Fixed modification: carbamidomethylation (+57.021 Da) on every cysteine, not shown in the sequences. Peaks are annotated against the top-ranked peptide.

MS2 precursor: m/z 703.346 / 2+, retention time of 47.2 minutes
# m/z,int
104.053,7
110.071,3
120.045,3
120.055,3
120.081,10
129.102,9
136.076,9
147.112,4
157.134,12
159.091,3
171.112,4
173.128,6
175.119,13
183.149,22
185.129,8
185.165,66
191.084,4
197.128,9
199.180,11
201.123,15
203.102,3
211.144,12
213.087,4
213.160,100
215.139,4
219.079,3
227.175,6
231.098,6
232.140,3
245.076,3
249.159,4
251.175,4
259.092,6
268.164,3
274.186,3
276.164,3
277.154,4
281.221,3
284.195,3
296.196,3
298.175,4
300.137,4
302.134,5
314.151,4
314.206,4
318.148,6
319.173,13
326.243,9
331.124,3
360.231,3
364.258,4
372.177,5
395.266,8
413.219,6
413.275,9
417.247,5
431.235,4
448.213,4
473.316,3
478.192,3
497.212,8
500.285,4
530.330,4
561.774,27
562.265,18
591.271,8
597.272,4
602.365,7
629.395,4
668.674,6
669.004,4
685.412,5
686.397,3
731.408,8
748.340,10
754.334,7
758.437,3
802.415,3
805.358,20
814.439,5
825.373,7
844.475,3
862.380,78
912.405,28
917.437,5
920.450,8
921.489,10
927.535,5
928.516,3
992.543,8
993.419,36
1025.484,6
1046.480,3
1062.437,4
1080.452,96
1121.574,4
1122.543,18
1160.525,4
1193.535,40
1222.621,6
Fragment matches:
175.119: y1 +R
319.173: y3 +GS
448.213: y4 +E
748.340: y6 +WN
805.358: y7 +G
862.380: y8 +G
993.419: y9 +M
497.212: y9++
1080.452: y10 +S
1193.535: y11 +I
597.272: y11++
213.160: b2 +VL
326.243: b3 +I
413.275: b4 +S
1062.437: y10-H2O
395.266: b4-H2O
185.165: a2
173.128: internal IS-CO
191.084: internal SM-CO
199.180: internal LI-CO
201.123: internal IS
219.079: internal SM
227.175: internal LI
296.196: internal LIS-H2O
314.206: internal LIS
104.053: imm(M)
159.091: imm(W)
Potential peptides:
1. VLISMGGWNEGSR (prob. 0.99)
Chemical formula: C60H96N18O19S | Calculated monoisotopic mass: 1404.6820 Da | Intensity explained: 56% | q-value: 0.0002 | Source protein: Chitinase II/V-like catalytic domain-containing protein (PSYICH_LOCUS5929, A0A9P0GBD7) | Location: 101-113 | Neutral mass: 1404.677 Da

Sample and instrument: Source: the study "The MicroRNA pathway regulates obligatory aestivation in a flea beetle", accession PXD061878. Taxonomy: Psylliodes chrysocephalus. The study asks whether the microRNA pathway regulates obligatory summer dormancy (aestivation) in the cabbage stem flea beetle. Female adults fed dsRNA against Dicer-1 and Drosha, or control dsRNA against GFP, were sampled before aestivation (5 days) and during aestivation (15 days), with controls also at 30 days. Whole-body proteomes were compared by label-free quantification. The sample: material: whole body, adult females (pool of 4). The proteins had been digested by trypsin. The instrument was Q Exactive, and the fragmentation method was HCD.